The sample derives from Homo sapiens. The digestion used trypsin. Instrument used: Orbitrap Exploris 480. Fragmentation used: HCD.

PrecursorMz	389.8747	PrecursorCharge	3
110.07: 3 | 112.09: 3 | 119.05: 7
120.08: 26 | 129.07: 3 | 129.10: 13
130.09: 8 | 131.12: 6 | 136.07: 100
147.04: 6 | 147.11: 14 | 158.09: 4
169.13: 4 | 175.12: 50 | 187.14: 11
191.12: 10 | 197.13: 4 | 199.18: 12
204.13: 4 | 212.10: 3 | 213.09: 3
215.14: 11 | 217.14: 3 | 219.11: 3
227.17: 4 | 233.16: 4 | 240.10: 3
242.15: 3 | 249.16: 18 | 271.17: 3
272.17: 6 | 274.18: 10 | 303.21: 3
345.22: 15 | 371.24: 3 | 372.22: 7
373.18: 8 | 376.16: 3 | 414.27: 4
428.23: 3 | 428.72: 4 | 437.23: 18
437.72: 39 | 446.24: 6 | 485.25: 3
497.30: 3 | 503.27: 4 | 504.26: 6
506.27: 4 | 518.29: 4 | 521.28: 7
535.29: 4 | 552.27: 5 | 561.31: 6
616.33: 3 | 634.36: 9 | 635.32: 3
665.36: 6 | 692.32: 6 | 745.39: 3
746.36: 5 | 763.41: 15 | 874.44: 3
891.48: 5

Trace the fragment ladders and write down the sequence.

The neutral mass is 1166.602 Da for the 3+ precursor at m/z 389.8747.

y ladder, starting at 19.018 for water plus a proton, read from the C-terminus:
y1 147.11: +128.09 = K
y2 303.21: +156.10 = R
y ion 521.28: +218.07 = perhaps A + M(+15.99), or M + S (order unknown)
y ion 634.36: +113.08 = L/I
y ion 763.41: +129.05 = E
What remains between the final y ion and the whole peptide (MH+)? 404.20 = an unassigned stretch

Combined: <gap 404.20>EL<gap 218.07>RK. These steps give only the mass of each gap. Any L could be I.

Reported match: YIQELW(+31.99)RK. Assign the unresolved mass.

404.20 Da is YIQ, whose residues add up to 404.206.
218.07 Da is W(+31.99), whose residues add up to 218.069.
Total: 1166.608 Da calculated, 1166.602 Da from the precursor.

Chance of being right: 90%
Ion assignments: 112.09 = imm R-NH3 | 129.10 = y(1)-H2O | 130.09 = y(1)-NH3 | 136.07 = imm Y | 147.11 = y(1) | 242.15 = int. IQ | 249.16 = a(2) | 303.21 = y(2) | 437.23 = y(6)-H2O^2 | 437.72 = y(6)-NH3^2 | 446.24 = y(6)^2 | 503.27 = y(3)-H2O | 504.26 = y(3)-NH3 | 521.28 = y(3) | 634.36 = y(4) | 745.39 = y(5)-H2O | 763.41 = y(5) | 874.44 = y(6)-NH3